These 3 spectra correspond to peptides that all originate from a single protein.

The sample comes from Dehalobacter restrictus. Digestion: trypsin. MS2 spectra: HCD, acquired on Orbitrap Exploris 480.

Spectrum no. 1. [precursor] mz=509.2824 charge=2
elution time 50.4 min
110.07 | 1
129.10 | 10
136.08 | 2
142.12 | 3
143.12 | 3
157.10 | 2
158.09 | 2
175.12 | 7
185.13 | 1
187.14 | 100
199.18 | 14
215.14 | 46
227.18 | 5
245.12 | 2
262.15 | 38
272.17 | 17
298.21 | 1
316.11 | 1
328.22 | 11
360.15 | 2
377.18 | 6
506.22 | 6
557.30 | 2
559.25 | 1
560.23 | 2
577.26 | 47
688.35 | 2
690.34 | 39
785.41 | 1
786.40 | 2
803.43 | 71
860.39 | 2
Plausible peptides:
#1 TILIAEDSR (confident)
Fragment ions: y1-NH3 (158.09); y1 (175.12); int IA (185.13); a2 (187.14); int IL-CO (199.18); b2 (215.14); int IL (227.18); y2-NH3 (245.12); y2 (262.15); int LIA (298.21); int AED (316.11); b3 (328.22); y3-NH3 (360.15); y3 (377.18); y4 (506.22); y5-H2O (559.25); y5-NH3 (560.23); y5 (577.26); y6 (690.34); y7-H2O (785.41); y7-NH3 (786.40); y7 (803.43)

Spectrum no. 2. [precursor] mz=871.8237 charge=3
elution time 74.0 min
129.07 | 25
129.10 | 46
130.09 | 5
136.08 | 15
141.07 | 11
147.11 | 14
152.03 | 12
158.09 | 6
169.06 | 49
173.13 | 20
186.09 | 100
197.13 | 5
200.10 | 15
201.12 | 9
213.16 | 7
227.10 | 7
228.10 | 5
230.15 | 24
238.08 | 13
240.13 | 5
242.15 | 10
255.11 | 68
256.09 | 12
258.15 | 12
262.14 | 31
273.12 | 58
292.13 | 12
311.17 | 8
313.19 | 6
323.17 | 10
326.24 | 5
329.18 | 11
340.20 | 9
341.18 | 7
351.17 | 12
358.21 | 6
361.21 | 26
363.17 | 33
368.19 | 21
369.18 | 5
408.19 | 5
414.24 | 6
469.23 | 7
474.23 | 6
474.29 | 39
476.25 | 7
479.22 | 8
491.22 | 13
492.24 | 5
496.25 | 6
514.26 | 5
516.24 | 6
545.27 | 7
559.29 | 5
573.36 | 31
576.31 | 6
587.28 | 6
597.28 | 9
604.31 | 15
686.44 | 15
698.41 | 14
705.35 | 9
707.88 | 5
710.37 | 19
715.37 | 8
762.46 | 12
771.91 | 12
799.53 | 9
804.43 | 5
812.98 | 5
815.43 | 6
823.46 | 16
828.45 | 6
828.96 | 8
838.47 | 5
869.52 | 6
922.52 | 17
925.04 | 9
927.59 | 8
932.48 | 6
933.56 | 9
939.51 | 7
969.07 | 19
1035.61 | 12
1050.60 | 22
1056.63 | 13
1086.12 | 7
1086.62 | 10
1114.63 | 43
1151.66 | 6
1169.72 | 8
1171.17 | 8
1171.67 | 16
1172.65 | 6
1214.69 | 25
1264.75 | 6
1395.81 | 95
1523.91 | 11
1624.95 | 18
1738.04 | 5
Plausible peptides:
#1 GQSLGAYAQITKPEIEQLIVLVDK (confident)
Fragment ions: int GA (129.07); y1-H2O (129.10); y1-NH3 (130.09); imm. Y (136.08); y1 (147.11); a2 (158.09); b2-NH3 (169.06); int SL-CO (173.13); b2 (186.09); int AQ (200.10); int SL (201.12); int IV (213.16); int PE (227.10); int TK (230.15); int SLG-H2O (240.13); int QI (242.15); b3-H2O (255.11); b3-NH3 (256.09); int SLG (258.15); y2 (262.14); b3 (273.12); int GAY (292.13); int QSL-H2O (311.17); int AQI (313.19); int LIV (326.24); int QSL (329.18); y3 (361.21); int YAQ (363.17); b4-H2O (368.19); b4-NH3 (369.18); int AQIT (414.24); int PEIE (469.23); y4 (474.29); int YAQI (476.25); b6-H2O (496.25); b6 (514.26); y5 (573.36); y6 (686.44); y12++ (698.41); int PEIEQL (710.37); y13++ (762.46); y7 (799.53); y14++ (812.98); y15++ (869.52); y16-NH3++ (925.04); y8 (927.59); y16++ (933.56); y17++ (969.07); y18++ (1050.60); y9 (1056.63); y19++ (1086.12); y19++ iso1 (1086.62); y20++ (1114.63); y10 (1169.72); y21++ (1171.17); y21++ iso1 (1171.67); y22++ (1214.69); y12 (1395.81); y13 (1523.91); y14 (1624.95); y15 (1738.04)

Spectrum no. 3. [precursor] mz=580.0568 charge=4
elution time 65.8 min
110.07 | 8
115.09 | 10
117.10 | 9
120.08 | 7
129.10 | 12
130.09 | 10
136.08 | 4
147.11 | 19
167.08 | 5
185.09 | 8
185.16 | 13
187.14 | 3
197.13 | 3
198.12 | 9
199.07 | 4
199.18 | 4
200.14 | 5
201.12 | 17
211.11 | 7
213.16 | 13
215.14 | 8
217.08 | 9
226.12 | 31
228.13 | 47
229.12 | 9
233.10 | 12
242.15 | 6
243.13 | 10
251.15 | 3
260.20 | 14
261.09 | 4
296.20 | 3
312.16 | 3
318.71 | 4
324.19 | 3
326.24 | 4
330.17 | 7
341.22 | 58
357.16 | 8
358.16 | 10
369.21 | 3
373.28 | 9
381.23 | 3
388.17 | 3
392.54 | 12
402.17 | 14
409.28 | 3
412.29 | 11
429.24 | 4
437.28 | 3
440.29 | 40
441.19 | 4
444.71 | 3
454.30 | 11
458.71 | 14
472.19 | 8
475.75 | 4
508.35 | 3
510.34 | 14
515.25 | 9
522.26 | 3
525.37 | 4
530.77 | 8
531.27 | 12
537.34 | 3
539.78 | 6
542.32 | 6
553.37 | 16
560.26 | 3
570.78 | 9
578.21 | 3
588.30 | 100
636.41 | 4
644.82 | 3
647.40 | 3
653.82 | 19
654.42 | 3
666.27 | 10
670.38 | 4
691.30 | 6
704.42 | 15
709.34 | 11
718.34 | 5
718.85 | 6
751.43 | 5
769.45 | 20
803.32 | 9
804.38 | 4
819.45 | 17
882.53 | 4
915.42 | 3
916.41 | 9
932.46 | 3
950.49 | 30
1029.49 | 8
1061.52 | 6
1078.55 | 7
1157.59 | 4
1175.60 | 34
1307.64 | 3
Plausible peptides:
#1 VQLVITDIEMPQMDGHHLIK (confident)
Fragment ions: imm. H (110.07); y1-H2O (129.10); y1-NH3 (130.09); y1 (147.11); int LV-CO (185.16); y3++ (187.14); int IT-H2O (197.13); int PQ-CO (198.12); int TD-H2O (199.07); a2 (200.14); int DI-CO (201.12); b2-NH3 (211.11); int LV (213.16); int IT (215.14); int TD (217.08); int PQ (226.12); b2 (228.13); int DI (229.12); int EM-CO (233.10); int QL (242.15); int IE (243.13); int HL (251.15); y2 (260.20); int EM (261.09); int ITD-H2O (312.16); b3-NH3 (324.19); int LVI (326.24); int ITD (330.17); b3 (341.22); int MPQ (357.16); int DIE (358.16); y3 (373.28); y10+++ (392.54); a4 (412.29); int VITD (429.24); b4 (440.29); int QLVI (454.30); int PQMD (472.19); y8++ (475.75); y4 (510.34); a5 (525.37); y9-H2O++ (530.77); y9-NH3++ (531.27); y9++ (539.78); b5 (553.37); y10++ (588.30); b6-H2O (636.41); y11-H2O++ (644.82); y5 (647.40); y11++ (653.82); b6 (654.42); int PQMDGH (666.27); y6 (704.42); y12-H2O++ (709.34); y12++ (718.34); y12++ iso1 (718.85); b7-H2O (751.43); b7 (769.45); y7 (819.45); b8 (882.53); y8 (950.49); y9-NH3 (1061.52); y9 (1078.55); y10-H2O (1157.59); y10 (1175.60)

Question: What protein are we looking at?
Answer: Stage 0 sporulation protein A homolog (GQ588_07915, A0A857DGW4).

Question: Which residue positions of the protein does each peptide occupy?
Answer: TILIAEDSR (175-183), VQLVITDIEMPQMDGHHLIK (227-246), GQSLGAYAQITKPEIEQLIVLVDK (274-297).

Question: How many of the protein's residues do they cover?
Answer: The sequence coverage is 53 of 301 residues, equal to 18%.